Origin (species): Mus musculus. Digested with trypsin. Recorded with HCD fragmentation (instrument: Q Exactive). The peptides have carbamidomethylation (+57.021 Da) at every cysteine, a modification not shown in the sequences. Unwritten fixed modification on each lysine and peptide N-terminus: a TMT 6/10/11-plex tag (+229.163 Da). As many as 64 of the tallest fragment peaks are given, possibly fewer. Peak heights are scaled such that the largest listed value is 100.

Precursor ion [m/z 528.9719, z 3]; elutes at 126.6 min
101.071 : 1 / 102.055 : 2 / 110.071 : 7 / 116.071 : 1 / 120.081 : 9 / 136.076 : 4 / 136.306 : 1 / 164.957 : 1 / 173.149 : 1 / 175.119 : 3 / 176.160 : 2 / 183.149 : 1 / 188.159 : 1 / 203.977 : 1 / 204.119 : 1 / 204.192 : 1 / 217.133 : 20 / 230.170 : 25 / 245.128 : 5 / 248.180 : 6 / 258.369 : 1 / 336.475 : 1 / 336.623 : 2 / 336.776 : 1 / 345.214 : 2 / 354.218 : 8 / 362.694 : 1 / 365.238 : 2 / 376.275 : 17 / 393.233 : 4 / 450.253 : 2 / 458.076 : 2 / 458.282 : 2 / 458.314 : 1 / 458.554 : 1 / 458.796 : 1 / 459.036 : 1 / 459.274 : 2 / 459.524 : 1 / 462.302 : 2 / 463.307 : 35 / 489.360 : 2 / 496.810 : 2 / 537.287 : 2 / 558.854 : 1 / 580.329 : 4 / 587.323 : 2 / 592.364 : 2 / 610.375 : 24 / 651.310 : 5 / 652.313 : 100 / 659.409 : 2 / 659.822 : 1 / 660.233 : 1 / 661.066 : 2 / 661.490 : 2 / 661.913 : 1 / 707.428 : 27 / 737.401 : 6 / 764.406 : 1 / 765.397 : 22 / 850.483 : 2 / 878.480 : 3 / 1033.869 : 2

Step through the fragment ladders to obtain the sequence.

The precursor sits at m/z 528.9719 with charge 3+, so the neutral mass is 1583.894 Da.

Reading from the C-terminal end, the y series starts at water plus a proton (19.018):
y1 376.275: +357.257 = K(+229.16)
y2 463.307: +87.032 = S
y3 610.375: +147.068 = F
y4 707.428: +97.053 = P
Interval from the last y ion to the full peptide (MH+): 877.47 = residues not identified by this step

b fragments, read from the N-terminus, starting with one proton (1.007):
b1 393.233: +392.226 = Y with the terminal +229.16
b2 450.253: +57.020 = G
b3 537.287: +87.034 = S
b4 652.313: +115.026 = D
b5 765.397: +113.084 = L/I
b6 878.480: +113.083 = L/I

YGSDIIPFSK, calculated mass 1583.896 Da, is the peptide that was matched. The mass differences alone cannot distinguish L from I.

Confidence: 99%
Identified fragments:
120.081	immonium F
136.076	immonium Y
217.133	int PF-28
230.170	cleaved tag
245.128	int PF
345.214	y4-18^2
354.218	y4^2
365.238	a1
376.275	y1
393.233	b1
450.253	b2
463.307	y2
537.287	b3
592.364	y3-18
610.375	y3
652.313	b4
707.428	y4
737.401	a5
765.397	b5
850.483	a6
878.480	b6